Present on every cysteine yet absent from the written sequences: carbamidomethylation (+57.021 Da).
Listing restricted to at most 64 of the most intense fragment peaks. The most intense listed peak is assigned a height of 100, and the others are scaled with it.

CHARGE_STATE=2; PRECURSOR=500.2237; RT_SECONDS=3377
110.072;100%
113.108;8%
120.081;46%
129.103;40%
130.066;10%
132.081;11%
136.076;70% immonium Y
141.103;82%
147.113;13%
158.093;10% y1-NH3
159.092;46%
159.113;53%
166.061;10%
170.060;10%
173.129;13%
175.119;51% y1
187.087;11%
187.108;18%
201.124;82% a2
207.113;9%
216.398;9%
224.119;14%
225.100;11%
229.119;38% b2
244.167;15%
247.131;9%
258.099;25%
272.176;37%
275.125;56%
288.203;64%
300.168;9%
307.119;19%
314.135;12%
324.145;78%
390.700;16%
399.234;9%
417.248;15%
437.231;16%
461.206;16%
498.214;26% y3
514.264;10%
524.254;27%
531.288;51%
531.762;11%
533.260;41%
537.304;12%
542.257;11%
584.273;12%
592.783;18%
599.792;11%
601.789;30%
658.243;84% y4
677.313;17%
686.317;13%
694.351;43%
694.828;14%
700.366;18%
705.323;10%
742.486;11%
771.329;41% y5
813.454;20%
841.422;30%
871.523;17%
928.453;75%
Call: DLICYCR
How sure: secure
Elemental formula: C41H66N12O13S2
Monoisotopic mass: 998.4314 Da
Intensity explained: 22%
Backbone bonds with an ion: 4 of 6
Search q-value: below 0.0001
Order taken from the database: D1-L2, Y5-C6

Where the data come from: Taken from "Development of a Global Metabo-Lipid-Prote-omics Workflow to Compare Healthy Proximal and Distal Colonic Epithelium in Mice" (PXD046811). The material is from Mus musculus. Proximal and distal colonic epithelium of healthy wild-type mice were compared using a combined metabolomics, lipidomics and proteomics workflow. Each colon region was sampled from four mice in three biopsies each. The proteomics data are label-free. Experimental condition: genotype: wild type; health: healthy. Proteolytic enzyme: trypsin. MS instrument: Q Exactive HF-X | fragmentation: HCD.